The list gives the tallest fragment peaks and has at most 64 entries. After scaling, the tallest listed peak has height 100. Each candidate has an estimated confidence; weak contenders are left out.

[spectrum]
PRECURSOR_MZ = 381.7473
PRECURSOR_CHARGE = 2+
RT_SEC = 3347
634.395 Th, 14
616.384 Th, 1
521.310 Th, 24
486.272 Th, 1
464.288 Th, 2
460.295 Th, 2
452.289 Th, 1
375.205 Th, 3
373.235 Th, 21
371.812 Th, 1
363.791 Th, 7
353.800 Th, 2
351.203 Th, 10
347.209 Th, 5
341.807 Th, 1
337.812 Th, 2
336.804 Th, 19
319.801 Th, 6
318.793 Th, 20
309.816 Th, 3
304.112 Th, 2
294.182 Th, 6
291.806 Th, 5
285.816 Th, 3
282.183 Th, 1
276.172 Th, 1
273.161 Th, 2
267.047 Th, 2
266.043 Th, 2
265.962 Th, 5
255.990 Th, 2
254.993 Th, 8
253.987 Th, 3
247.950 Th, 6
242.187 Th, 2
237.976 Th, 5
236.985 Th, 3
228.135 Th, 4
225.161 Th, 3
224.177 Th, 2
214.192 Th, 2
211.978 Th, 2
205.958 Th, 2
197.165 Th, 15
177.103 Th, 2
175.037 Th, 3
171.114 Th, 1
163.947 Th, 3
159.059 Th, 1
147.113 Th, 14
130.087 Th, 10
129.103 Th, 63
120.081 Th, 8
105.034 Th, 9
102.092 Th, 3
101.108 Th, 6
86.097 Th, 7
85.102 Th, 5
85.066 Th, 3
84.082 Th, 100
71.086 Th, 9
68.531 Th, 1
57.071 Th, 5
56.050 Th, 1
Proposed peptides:
1. KIGLGFK | 99%
Modified residues: none
Monoisotopic mass: 761.4800 Da
Precursor mass error: +0.1 ppm
Residues whose order the peaks leave open: none
Ion assignments: 147.113 y1 | 294.182 y2 | 351.203 y3 | 464.288 y4 | 521.310 y5 | 634.395 y6 | 242.187 b2 | 616.384 b6 | 129.103 y1-H2O | 130.087 y1-NH3 | 276.172 y2-H2O | 224.177 b2-H2O | 225.161 b2-NH3 | 282.183 b3-NH3 | 452.289 b5-NH3 | 101.108 a1 | 214.192 a2 | 373.235 parent-NH3^2+ | 228.135 GLG internal | 375.205 GLGF internal | 84.082 immonium K-NH3 | 86.097 immonium L/I | 120.081 immonium F

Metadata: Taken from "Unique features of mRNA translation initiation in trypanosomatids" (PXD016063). The study's record names Leishmania tarentolae and Trypanosoma cruzi strain CL Brener. Proteolysis: trypsin. Tandem mass spectra were obtained on Q Exactive.